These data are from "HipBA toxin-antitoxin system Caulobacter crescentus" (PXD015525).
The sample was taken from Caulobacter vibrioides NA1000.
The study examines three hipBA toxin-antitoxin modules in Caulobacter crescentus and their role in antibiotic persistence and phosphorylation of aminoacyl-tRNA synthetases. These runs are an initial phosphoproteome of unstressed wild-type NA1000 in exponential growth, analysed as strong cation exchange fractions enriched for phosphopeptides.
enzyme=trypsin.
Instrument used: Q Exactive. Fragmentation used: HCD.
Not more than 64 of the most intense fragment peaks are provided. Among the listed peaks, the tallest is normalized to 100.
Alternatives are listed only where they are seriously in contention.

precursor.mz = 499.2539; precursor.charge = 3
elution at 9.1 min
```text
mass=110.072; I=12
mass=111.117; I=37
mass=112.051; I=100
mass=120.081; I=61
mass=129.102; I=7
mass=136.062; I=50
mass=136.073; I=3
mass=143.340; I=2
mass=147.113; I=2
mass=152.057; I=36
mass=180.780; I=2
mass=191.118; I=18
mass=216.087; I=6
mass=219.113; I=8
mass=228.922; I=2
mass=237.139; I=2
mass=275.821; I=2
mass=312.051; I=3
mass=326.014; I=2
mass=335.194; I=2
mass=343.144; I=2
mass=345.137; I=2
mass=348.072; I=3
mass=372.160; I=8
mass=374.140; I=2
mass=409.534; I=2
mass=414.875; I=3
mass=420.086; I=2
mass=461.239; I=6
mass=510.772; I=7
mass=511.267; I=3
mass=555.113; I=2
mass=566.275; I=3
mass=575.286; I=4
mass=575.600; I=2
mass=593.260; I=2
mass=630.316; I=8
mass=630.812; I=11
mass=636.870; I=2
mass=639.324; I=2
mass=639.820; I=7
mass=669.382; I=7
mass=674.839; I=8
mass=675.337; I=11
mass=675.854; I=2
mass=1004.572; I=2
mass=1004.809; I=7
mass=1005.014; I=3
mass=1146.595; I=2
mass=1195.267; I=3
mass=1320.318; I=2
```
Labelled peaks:
m/z 110.072: imm(H)
m/z 120.081: imm(F)
m/z 129.102: y1-18
m/z 147.113: y1
m/z 191.118: a2
m/z 219.113: b2
m/z 335.194: y6^2
m/z 461.239: y8^2
m/z 510.772: y9^2
m/z 575.286: b5
m/z 630.316: y11-18^2
m/z 630.812: y11-17^2
m/z 639.324: y11^2
m/z 669.382: y6
m/z 674.839: y12^2
m/z 675.337: y12^2+i
Best hit: FAQEVHDHTAGRK, probability 0.98
Chemical formula: C64H98N22O20; Monoisotopic mass: 1494.7328 Da; Bonds covered: 6 of 12; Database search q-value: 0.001; Source protein: Patatin family phospholipase domain protein (CCNA_02996, A0A0H3CAH3); Organism: Caulobacter vibrioides; Order not fixed by the main ion series: Q3-E4, H6-D7, H8-R12